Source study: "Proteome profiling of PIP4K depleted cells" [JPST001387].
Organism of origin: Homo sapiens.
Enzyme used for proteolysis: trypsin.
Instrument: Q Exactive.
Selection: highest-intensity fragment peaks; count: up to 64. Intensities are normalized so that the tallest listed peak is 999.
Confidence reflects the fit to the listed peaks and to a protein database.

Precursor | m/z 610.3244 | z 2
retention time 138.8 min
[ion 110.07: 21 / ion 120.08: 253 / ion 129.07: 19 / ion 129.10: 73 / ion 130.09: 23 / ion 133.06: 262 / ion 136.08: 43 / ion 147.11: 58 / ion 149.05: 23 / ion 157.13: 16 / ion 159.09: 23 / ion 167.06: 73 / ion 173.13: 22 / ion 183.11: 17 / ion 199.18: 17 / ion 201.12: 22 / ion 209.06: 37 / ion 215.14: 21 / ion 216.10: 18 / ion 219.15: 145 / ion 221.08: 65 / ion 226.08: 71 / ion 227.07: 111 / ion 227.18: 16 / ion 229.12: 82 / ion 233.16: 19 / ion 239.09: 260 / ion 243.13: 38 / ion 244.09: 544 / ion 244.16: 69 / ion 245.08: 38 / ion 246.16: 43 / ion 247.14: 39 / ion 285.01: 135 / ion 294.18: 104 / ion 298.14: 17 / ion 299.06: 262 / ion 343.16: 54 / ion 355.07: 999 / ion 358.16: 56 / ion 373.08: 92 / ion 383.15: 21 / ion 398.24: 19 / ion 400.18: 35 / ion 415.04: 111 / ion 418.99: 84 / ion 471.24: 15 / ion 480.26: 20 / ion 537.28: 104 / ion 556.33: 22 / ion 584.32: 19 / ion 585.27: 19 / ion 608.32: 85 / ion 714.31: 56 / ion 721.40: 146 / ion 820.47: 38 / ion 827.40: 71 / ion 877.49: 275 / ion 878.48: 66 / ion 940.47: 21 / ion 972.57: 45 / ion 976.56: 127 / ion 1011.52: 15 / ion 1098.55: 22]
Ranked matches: {"DQVGVLAGWFK": 0.99}
Modified residues: none | Chemical formula: C58H86N14O15 | Calculated monoisotopic mass: 1218.6397 Da | Intensity explained: 38% | Cleavages seen: 9 of 10 | Protein's organism: Homo sapiens | Measured neutral mass: 1218.634 Da
Ions assigned: 147.11 is y1, 294.18 is y2, 480.26 is y3, 537.28 is y4, 608.32 is y5, 721.40 is y6, 820.47 is y7, 877.49 is y8, 976.56 is y9, 244.09 is b2, 343.16 is b3, 400.18 is b4, 129.10 is y1-18, 130.09 is y1-17, 226.08 is b2-18, 227.07 is b2-17, 383.15 is b4-17, 216.10 is a2, 120.08 is imm. F, 159.09 is imm. W